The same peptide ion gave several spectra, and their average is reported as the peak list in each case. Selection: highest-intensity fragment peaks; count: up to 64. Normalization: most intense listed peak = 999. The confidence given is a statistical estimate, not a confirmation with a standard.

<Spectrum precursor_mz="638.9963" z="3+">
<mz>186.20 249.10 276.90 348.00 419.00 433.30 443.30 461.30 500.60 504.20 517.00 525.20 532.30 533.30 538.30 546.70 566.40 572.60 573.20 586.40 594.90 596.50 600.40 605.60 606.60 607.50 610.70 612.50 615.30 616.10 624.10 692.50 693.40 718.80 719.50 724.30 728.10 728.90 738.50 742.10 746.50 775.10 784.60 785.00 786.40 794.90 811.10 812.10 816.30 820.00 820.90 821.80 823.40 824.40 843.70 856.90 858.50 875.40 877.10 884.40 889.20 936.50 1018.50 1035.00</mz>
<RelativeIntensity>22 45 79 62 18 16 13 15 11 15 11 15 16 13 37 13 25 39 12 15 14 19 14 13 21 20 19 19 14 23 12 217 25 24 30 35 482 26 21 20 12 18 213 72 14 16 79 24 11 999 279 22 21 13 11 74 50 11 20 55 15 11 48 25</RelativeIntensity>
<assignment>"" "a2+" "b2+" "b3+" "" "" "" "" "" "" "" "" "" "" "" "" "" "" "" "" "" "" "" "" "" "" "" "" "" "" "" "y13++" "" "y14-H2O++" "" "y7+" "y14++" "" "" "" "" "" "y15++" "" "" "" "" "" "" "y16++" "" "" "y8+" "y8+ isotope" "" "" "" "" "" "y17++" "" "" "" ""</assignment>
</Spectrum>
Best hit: FEALATC[+57.0215]DALVQAHGALK
Estimated confidence: very strong
Modifications: carbamidomethylation on C7 | Chemical formula: C84H135N23O26S | Calculated mass: 1913.9669 Da | Intensity explained: 61% | Source protein: Fumarate hydratase class II (fumC, P05042) | Organism: Escherichia coli | Residues whose order the peaks leave open: T6-L10, Q12-K18

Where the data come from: This one is from Escherichia coli. Peptides were fragmented with CID. Fragment masses are of low resolution, good to about 0.5 m/z.